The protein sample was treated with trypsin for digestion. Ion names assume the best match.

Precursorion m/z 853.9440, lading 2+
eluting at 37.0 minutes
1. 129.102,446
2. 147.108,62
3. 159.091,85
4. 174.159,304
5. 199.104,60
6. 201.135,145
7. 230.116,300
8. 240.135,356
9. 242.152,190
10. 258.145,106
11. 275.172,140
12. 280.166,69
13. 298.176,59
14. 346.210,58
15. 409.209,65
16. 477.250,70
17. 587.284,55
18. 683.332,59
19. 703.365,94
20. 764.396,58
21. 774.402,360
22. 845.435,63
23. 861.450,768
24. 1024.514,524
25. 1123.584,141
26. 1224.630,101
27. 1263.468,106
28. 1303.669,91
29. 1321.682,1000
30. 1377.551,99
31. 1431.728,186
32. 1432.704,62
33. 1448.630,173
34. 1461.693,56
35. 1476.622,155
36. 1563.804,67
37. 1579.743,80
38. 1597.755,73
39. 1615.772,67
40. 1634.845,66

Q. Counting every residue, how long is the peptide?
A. A total of 16 residues.

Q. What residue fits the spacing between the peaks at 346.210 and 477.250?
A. That is a gap of 131.040, so it matches methionine (M) (residue mass 131.040).

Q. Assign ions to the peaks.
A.
129.102 y1-H2O
240.135 b3-H2O
242.152 internal IQ
258.145 b3
275.172 y2
280.166 internal PTV-H2O
298.176 internal PTV
346.210 y3
477.250 y4
587.284 internal PSSLMA
764.396 y7
845.435 precursor-NH3++
861.450 y8
1024.514 y9
1123.584 y10
1224.630 y11
1303.669 y12-H2O
1321.682 y12
1431.728 y13-H2O
1432.704 b14

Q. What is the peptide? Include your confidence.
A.
  GSIQPTVYPSSLMAQK - secure, 99%

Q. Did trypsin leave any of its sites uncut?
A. No.

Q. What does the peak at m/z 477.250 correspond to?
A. The identity of the m/z 477.250 peak is y4: the last 4 residues (MAQK), charge 1+.

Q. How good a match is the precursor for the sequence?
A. The error is +1.5 ppm, given a calculated m/z of 853.9427.

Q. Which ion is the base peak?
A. m/z 1321.682 is identified as y12, representing the last 12 residues (PTVYPSSLMAQK), charge 1+.